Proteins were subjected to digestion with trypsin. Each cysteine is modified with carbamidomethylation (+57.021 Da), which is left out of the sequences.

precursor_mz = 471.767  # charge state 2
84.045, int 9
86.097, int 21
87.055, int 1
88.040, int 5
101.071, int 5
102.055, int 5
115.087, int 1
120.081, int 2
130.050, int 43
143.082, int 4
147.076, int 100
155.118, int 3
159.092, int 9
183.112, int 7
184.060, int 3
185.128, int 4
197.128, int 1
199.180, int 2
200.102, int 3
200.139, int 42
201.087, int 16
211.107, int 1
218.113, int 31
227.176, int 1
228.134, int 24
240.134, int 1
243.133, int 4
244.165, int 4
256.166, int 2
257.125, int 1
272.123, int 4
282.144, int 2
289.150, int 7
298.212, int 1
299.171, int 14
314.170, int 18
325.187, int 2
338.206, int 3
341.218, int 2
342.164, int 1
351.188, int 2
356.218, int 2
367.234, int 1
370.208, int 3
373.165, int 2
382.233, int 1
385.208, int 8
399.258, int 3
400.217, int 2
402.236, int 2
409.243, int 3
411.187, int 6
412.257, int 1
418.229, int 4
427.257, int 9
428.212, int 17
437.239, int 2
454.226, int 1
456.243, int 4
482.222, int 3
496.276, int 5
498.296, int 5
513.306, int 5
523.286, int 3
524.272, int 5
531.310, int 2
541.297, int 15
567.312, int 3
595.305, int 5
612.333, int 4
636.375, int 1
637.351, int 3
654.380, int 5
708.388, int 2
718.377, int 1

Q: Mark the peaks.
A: [(84.045, "imm(E-H2O)"), (86.097, "imm(L/I)"), (87.055, "a1"), (101.071, "imm(Q)"), (102.055, "imm(E)"), (115.087, "internal AA-CO"), (130.050, "y1-NH3"), (143.082, "internal AA"), (147.076, "y1"), (185.128, "internal LA"), (199.180, "internal LI-CO"), (200.102, "y2-H2O"), (200.139, "a2"), (201.087, "y2-NH3"), (211.107, "b2-NH3"), (218.113, "y2"), (227.176, "internal LI"), (228.134, "b2"), (243.133, "internal EL"), (256.166, "internal IAA"), (272.123, "y3-NH3"), (282.144, "b3-NH3"), (289.150, "y3"), (298.212, "internal LIA"), (299.171, "b3"), (314.170, "internal LAE"), (338.206, "internal ELI-H2O"), (356.218, "internal ELI"), (385.208, "y4-NH3"), (400.217, "a4"), (402.236, "y4"), (411.187, "b4-NH3"), (427.257, "internal LAEL"), (428.212, "b4"), (498.296, "y5-NH3"), (523.286, "b5-H2O"), (524.272, "b5-NH3"), (541.297, "b5"), (636.375, "b6-H2O"), (637.351, "b6-NH3"), (654.380, "b6"), (708.388, "b7-NH3")]

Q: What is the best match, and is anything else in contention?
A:
1. NLAELIAAQ, probability 99%

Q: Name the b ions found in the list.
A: b2, b3, b4, b5 and b6.